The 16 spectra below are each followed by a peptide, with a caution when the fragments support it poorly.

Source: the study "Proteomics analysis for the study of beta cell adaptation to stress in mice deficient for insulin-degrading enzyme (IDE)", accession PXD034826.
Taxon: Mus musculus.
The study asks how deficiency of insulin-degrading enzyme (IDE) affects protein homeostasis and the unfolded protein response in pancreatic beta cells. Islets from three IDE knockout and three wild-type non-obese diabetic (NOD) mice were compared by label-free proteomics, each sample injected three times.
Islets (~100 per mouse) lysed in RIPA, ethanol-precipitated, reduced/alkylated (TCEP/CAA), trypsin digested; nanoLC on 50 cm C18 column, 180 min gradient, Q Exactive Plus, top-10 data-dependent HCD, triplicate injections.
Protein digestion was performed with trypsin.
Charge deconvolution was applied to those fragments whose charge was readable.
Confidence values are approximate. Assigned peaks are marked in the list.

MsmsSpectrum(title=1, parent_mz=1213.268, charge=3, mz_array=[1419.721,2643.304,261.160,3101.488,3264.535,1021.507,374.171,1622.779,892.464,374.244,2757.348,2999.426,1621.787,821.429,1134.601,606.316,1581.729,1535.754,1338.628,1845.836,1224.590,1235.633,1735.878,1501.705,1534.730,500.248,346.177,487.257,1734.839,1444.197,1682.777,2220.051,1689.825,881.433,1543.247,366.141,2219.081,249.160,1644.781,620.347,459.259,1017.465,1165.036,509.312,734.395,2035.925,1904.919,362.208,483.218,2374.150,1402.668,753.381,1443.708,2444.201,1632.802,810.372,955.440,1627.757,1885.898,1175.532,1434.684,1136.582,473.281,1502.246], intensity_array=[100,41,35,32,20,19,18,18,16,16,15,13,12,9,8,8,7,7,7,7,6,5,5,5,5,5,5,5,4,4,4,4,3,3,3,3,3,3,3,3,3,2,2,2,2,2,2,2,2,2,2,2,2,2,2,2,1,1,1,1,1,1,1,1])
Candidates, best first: none found

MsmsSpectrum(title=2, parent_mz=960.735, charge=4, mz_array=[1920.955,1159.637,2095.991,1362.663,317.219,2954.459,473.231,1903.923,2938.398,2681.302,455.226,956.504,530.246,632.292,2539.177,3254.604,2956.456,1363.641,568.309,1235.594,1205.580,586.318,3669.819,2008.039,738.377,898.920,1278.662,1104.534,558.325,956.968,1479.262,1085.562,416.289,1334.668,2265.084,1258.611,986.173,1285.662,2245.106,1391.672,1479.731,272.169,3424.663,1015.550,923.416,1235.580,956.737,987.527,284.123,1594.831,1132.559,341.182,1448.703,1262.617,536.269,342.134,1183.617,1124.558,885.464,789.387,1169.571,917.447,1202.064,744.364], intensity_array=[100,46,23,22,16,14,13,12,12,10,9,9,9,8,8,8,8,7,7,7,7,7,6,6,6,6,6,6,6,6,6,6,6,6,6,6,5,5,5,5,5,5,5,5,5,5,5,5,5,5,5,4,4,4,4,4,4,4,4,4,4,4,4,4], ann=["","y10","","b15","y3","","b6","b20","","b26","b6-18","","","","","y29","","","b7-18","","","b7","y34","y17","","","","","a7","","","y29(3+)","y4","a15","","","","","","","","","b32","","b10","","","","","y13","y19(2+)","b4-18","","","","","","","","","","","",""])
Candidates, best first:
- IGTSGGIGLEPGSVVITQQAVNEC(cam)FKPEFEQIVLGK, carrying a calcium ion in place of two protons (+37.947 Da) at an undetermined site (uncertain, 40%)

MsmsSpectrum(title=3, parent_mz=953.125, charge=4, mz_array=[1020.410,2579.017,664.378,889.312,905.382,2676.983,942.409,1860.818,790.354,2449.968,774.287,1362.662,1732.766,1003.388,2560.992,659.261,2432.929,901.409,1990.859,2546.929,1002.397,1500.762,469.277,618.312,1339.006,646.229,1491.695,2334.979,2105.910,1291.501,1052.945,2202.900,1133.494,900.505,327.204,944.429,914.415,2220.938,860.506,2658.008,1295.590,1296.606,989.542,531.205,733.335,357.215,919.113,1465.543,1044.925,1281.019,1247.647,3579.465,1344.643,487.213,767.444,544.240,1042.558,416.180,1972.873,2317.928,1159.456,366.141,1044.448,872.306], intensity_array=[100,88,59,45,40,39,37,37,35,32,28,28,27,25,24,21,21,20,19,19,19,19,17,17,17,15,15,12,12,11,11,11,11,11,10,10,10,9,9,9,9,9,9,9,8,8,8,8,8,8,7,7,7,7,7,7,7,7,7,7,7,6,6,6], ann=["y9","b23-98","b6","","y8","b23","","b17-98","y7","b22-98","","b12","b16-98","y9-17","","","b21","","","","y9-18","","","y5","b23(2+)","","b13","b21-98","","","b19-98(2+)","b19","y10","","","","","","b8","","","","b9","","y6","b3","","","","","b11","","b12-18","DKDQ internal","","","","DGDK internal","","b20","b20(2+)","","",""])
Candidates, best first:
- LKDLGHPVEEEDES(ph)GDQEDDDDEIDDGDKDQDI (probable, 95%)
Bond coverage: 16 of 32
From protein: General vesicular transport factor p115 (Uso1, Q9Z1Z0)
Location: 927-959

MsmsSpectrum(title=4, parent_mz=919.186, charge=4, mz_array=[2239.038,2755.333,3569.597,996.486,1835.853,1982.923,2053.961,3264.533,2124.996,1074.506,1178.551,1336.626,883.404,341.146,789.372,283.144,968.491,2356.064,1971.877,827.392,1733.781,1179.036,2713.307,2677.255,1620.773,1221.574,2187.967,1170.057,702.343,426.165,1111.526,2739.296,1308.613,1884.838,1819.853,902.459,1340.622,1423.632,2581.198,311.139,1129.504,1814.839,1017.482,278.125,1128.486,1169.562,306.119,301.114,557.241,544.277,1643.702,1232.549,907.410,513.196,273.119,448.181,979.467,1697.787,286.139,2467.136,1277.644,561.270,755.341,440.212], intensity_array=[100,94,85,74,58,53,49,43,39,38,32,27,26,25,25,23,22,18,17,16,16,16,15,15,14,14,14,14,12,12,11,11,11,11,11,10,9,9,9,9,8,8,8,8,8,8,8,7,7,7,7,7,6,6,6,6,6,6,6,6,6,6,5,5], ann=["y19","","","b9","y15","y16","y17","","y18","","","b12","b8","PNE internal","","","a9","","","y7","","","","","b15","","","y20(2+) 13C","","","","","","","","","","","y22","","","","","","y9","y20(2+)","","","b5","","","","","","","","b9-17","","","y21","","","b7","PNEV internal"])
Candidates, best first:
- (cam)-GNDGRPTQLPNEVNAAFPLERPDWDYTTTEGR (outside chance, 35%)

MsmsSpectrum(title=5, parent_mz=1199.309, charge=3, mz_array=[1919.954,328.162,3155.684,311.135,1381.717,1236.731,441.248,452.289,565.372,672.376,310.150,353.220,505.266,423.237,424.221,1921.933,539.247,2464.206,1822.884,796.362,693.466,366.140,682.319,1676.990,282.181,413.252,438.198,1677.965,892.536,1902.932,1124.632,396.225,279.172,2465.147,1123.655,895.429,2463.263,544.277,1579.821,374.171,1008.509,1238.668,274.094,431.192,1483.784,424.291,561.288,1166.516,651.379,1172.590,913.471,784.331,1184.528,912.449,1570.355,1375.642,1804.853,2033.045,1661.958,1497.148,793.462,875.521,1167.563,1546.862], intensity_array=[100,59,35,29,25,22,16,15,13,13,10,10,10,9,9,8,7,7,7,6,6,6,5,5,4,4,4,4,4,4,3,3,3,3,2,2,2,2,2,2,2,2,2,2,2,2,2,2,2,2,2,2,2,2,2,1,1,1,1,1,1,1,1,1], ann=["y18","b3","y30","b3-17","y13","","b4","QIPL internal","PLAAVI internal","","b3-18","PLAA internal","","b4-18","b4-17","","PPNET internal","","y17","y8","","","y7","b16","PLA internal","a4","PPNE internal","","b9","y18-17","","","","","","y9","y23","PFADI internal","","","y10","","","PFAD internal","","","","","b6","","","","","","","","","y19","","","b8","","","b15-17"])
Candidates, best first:
- QAQIPLAAVIKPFADIPPNETPLYLVNHGESGPV (probable, 90%)
Bond coverage: 14 of 33
From protein: SEC24 homolog D, COPII coat complex component (Sec24d, Q6NXL1)
Location: 328-361

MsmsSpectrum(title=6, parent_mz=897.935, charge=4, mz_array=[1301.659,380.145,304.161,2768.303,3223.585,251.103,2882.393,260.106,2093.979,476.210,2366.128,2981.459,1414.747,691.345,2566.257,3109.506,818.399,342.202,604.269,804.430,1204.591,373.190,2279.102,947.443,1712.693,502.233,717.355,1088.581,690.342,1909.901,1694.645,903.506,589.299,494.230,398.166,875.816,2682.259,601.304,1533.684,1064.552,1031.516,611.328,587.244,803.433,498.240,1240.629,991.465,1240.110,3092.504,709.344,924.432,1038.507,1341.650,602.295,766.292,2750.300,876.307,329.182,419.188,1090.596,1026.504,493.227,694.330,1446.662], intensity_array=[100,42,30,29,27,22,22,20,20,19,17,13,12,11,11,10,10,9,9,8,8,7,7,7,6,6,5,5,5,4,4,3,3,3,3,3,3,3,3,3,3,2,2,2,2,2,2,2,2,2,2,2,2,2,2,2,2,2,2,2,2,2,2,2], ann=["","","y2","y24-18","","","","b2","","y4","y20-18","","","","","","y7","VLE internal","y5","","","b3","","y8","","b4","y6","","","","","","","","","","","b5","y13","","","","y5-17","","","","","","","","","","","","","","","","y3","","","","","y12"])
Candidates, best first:
- C(cam)VLEVISDSLSK(gg)PSPMPVSPEC(cam)LETLQGDER selected as M+2 (probable, 90%)
Bond coverage: 13 of 30
From protein: Chromogranin-A (Chga, P26339)
Location: 35-65

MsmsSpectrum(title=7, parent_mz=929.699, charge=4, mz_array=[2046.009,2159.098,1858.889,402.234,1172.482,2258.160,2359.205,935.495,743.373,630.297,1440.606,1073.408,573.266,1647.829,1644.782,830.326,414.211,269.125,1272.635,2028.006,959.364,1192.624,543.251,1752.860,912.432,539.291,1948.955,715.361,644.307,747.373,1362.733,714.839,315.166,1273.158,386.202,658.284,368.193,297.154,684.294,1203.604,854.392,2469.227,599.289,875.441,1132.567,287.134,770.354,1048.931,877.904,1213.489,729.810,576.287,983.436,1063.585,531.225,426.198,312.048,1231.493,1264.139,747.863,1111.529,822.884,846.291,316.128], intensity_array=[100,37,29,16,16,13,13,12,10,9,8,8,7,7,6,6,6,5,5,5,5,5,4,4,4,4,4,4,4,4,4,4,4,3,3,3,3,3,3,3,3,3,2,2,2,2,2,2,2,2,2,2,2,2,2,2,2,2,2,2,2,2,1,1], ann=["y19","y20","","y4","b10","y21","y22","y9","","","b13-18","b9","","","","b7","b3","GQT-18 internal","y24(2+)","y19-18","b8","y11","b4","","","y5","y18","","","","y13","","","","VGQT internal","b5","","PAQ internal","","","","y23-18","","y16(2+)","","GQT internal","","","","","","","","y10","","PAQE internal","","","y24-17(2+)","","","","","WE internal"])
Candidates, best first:
- (cam)-VAWEDGDENVGQTVIPAQEEEGIEKPAEVHPTGK (favoured, 75%)

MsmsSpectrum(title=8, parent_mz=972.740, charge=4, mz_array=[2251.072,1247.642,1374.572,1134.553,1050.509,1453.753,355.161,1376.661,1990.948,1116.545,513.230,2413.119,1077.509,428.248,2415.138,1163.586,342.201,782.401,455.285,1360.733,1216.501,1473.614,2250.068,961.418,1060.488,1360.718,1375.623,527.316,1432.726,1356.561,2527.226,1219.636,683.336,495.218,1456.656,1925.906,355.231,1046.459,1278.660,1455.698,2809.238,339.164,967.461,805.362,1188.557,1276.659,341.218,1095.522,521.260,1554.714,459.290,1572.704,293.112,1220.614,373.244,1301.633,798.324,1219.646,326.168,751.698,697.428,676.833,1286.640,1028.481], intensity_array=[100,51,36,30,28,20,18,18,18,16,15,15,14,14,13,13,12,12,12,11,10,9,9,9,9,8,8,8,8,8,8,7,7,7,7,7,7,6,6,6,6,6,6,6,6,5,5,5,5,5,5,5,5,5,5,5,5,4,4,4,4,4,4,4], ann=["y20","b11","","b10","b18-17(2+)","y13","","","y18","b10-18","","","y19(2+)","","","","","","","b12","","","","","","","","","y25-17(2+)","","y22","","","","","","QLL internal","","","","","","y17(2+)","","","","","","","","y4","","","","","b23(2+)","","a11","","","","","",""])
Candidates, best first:
- AFISIHSYSQLLLYPYGYTSEPAPDKEELDQLAK selected as M+1 (probable, 90%)
Bond coverage: 10 of 33
From protein: Carboxypeptidase A1 (Cpa1, Q7TPZ8)
Location: 301-334

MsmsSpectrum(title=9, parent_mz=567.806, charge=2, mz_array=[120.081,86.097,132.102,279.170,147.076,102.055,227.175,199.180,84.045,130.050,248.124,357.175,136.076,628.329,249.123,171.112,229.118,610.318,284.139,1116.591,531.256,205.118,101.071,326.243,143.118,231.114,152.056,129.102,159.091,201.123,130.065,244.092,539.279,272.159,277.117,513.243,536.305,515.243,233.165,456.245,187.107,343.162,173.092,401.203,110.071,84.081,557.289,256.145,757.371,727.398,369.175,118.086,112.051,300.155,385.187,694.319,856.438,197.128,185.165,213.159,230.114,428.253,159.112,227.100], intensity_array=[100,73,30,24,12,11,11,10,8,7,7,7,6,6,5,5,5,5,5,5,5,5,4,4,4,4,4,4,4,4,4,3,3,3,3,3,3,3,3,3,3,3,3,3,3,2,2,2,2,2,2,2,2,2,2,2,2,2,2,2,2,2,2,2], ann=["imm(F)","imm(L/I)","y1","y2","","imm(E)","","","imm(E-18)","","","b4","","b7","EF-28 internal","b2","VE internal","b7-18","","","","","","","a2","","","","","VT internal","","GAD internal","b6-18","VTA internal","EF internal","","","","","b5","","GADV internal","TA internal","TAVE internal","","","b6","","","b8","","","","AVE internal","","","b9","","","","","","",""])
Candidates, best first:
- LGADVTAVEFL (secure, 99%)
Bond coverage: 8 of 10
From protein: Dihydrolipoyl dehydrogenase, mitochondrial (Dld, O08749)
Location: 235-245

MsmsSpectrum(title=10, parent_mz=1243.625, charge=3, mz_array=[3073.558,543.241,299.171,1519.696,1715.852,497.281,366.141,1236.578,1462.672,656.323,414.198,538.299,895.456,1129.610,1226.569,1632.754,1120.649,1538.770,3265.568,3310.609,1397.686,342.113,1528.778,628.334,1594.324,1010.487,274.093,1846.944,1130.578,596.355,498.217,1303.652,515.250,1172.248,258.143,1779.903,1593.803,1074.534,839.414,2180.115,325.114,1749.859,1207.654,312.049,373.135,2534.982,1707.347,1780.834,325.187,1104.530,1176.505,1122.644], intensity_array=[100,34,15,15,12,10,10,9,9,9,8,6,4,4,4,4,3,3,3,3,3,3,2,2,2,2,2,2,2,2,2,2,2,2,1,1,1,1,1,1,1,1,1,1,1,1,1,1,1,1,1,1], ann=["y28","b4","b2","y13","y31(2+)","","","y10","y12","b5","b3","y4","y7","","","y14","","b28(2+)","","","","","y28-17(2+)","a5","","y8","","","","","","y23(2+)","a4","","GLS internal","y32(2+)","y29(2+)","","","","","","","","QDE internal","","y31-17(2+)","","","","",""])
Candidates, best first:
- (cam)-IQDEIPALSVSRPQTGLSFLGPEPEDLEDLYSR (outside chance, 35%)

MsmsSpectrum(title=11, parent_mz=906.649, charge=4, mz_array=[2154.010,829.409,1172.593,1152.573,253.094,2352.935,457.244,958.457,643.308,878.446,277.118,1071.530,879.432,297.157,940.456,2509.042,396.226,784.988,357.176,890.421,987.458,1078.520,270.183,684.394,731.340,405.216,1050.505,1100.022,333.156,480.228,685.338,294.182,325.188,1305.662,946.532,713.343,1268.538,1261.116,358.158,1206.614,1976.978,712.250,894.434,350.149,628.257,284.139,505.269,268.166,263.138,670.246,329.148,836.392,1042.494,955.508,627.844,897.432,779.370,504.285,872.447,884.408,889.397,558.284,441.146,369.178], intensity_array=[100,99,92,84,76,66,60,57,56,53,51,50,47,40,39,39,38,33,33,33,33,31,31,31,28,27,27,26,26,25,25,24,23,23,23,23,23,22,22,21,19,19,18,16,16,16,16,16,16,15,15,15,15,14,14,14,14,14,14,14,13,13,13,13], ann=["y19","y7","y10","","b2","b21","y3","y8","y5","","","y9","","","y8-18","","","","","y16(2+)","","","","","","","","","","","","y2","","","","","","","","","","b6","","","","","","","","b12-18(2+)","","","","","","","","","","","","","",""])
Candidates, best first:
- HDSEQDNSDNNTIFVQGLGENVTIESVADYFK with a calcium ion in place of two protons (+37.947 Da); the site is not settled (uncertain, 40%)

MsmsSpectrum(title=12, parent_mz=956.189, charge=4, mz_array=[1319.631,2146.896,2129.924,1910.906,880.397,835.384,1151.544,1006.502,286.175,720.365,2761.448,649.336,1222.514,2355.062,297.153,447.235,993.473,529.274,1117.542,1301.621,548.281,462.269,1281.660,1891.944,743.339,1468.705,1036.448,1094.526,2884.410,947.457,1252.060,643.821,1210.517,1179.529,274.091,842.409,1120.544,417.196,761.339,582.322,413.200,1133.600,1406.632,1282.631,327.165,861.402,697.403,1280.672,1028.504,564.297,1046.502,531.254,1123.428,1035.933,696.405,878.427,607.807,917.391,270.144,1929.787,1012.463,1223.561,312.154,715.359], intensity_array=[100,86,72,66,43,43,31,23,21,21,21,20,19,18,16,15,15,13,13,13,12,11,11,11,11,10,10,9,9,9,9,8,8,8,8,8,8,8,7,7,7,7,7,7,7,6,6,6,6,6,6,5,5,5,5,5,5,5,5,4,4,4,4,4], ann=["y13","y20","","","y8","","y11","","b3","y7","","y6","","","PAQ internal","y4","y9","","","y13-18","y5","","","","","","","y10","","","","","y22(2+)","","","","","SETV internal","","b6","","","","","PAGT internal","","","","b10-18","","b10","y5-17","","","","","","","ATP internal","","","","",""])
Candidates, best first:
- LATPAQFSETVSAVC(cam)LPTVDDDFPAGTLC(cam)ATTGWGK and a calcium ion in place of two protons (+37.947 Da), position not fixed by the fragments (uncertain, 40%)

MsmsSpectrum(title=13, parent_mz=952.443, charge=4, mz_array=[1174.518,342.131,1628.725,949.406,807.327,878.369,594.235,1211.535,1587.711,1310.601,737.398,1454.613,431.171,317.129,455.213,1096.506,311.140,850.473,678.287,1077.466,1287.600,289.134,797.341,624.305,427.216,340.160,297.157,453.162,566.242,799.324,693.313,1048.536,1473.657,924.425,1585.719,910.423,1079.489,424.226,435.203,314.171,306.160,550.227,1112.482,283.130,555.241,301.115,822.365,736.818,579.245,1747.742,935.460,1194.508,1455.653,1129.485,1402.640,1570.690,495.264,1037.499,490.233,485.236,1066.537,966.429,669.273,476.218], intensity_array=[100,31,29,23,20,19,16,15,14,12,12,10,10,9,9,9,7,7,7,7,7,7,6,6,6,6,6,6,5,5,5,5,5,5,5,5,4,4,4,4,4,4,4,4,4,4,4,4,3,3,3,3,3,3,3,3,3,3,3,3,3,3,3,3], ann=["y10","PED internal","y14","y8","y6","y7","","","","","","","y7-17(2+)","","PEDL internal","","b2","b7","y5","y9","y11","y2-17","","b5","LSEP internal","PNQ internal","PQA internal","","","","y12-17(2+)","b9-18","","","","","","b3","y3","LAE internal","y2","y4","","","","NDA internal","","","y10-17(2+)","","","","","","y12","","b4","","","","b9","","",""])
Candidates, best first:
- YFLAELLSEPNQTENDALEPEDLPQAAEQDEMR selected as M+1 (probable, 95%)
Bond coverage: 18 of 32
From protein: Somatostatin (Sst, P60041)
Location: 51-83

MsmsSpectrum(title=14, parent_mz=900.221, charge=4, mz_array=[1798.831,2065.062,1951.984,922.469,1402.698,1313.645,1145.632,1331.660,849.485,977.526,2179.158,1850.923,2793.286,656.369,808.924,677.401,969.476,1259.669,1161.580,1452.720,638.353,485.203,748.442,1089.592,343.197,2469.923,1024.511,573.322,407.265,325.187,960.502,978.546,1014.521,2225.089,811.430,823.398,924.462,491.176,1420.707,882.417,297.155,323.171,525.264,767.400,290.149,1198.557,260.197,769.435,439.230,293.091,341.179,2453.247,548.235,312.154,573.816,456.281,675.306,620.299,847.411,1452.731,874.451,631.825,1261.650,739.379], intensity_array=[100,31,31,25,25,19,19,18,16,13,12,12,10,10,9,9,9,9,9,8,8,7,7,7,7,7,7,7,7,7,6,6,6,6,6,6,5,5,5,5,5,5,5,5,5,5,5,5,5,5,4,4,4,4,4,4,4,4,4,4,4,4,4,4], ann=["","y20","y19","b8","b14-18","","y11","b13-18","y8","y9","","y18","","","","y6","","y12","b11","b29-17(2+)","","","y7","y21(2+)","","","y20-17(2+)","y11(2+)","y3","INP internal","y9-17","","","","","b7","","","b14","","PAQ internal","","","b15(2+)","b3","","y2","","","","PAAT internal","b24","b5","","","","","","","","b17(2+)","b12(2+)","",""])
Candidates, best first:
- FAAEEFKVPAATSAIITNDGIGINPAQTAGNVFLK plus a sodium ion in place of a proton (+21.982 Da), site not determined (probable, 90%)
From protein: Ubiquitin-fold modifier 1 (Ufm1, P61961)
Location: 35-69

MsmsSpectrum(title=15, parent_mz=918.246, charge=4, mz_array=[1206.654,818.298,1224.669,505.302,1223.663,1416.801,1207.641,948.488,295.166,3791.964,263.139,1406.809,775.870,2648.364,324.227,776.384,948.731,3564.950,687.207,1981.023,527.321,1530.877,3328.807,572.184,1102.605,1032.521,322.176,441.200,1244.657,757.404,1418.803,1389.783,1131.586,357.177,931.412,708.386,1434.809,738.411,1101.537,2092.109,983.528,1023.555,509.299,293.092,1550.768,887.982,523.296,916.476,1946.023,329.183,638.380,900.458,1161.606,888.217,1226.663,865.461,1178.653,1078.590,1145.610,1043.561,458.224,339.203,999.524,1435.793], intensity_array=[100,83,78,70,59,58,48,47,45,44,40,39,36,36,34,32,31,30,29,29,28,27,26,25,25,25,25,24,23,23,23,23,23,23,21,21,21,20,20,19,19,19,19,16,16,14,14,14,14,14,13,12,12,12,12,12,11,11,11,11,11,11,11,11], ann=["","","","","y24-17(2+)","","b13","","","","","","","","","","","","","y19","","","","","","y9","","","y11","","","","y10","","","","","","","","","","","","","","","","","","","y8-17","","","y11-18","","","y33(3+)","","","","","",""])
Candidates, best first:
- HVTVIGGGLM(cam)GAGIAQVAAATGHTVVLVDQTEDILAK (outside chance, 25%)
- H(cam)VTVIGGGLMGAGIAQVAAATGHTVVLVDQTEDILAK (outside chance, 5%)
The peaks do not settle the modification site.

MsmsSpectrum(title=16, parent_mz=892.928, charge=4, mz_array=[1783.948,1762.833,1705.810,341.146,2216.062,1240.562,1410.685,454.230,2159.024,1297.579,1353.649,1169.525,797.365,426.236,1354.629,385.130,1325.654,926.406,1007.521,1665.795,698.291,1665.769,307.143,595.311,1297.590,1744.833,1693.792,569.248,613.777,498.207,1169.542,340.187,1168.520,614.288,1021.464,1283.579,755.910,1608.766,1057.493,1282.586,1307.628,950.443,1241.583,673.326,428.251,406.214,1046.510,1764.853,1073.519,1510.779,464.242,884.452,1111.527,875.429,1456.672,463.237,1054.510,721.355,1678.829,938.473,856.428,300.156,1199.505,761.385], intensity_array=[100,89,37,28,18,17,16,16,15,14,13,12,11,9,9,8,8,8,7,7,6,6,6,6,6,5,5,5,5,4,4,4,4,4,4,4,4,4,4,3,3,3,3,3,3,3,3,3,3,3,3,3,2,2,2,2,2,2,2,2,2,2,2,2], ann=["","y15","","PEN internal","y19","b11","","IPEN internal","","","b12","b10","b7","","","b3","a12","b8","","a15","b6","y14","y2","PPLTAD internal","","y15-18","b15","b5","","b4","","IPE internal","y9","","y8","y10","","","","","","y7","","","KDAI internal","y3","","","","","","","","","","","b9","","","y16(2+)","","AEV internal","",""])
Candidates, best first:
- SHC(cam)IAEVEKDAIPENLPPLTADFAEDK(cam)DVC(cam)K (outside chance, 35%)
- SHC(cam)IAEVEKDAIPENLPPLTADFAED(cam)KDVC(cam)K (outside chance, 15%)
- SHC(cam)IAEVEKDAIPENLPPLTADFAEDKD(cam)VC(cam)K (outside chance, 15%)
- SHC(cam)IAEVEKDAIPENLPPLTADFAE(cam)DKDVC(cam)K (outside chance, 10%)
The peaks do not settle the modification site.